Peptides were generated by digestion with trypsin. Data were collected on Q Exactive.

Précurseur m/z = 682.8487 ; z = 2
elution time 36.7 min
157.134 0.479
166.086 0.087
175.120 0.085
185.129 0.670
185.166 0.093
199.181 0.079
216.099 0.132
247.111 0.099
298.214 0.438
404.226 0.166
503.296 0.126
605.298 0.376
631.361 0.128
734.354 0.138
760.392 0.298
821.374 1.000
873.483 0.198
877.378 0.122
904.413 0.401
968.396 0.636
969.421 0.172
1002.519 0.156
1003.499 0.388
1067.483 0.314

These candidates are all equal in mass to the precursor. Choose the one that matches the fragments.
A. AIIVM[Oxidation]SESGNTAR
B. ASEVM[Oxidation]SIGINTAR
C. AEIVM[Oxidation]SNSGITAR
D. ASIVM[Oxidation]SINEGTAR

A, peptide AIIVM[Oxidation]SESGNTAR.

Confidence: 99%
Fragment annotation:
175.120,y1
605.298,y6
734.354,y7
821.374,y8
968.396,y9
1067.483,y10
185.129,b2
298.214,b3
760.392,b7
904.413,y9-CH4SO
157.134,a2
216.099,NT internal
247.111,VM[Oxidation] internal